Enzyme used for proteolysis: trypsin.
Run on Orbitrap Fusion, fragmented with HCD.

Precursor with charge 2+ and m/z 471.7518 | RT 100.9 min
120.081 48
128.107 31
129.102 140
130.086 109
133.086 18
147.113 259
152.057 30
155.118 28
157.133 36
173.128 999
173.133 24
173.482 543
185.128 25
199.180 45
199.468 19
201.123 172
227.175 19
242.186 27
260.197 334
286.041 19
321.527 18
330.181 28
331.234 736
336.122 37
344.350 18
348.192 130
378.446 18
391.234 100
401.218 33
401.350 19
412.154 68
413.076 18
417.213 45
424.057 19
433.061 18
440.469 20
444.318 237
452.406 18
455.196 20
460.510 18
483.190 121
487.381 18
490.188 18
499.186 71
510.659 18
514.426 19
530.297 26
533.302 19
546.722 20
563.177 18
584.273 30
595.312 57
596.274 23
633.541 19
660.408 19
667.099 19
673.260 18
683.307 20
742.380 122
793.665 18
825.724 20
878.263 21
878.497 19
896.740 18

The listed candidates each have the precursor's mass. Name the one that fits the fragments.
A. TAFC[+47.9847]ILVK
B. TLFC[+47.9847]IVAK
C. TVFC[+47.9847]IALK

TVFC[+47.9847]IALK, candidate C. Ion types: b and y; matched: 1 for A, 1 for B and 10 for C.

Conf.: probable, 90%
Assignments: 147.113 [y1 +K], 260.197 [y2 +L], 331.234 [y3 +A], 444.318 [y4 +I], 595.312 [y5 +C[+47.9847]], 742.380 [y6 +F], 201.123 [b2 +TV], 348.192 [b3 +F], 499.186 [b4 +C[+47.9847]], 683.307 [b6 +IA], 129.102 [y1-H2O], 130.086 [y1-NH3], 242.186 [y2-H2O], 330.181 [b3-H2O], 173.128 [a2], 157.133 [int(IA-CO)], 185.128 [int(IA)], 336.122 [int(C[+47.9847]IA)], 412.154 [int(FC[+47.9847]I)], 483.190 [int(FC[+47.9847]IA)], 120.081 [imm. F]